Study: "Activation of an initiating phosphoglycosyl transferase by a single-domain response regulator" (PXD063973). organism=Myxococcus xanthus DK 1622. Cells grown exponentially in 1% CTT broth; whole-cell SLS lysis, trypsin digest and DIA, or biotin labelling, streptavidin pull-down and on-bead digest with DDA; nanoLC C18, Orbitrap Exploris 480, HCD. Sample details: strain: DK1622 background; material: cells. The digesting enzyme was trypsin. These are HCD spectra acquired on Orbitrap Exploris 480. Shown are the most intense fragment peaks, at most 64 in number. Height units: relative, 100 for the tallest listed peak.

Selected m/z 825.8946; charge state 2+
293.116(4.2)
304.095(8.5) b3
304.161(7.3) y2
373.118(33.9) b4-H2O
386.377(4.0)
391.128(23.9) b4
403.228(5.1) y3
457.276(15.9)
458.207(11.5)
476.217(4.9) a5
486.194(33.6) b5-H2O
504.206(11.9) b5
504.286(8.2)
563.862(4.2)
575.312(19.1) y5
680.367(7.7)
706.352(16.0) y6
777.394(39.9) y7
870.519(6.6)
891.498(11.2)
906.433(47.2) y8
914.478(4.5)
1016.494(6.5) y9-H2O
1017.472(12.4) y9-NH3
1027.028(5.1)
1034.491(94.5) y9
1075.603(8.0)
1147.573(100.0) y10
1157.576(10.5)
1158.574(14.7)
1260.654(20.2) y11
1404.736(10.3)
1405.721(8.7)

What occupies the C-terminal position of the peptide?
It is arginine (R).

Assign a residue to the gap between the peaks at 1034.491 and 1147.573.
Delta = 113.082; match: leucine or isoleucine (L/I) (residue mass 113.084).

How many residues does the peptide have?
The peptide is 15 residues long.

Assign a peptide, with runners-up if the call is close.
DMGSIIQEAMATVER
Probability: 99%

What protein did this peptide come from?
Heavy metal efflux pump, CzcA family (MXAN_7437, Q1CVN1), residues 821 to 835.

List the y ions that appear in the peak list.
y2, y3, y5, y6, y7, y8, y9, y10 and y11.

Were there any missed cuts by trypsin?
No missed cleavages.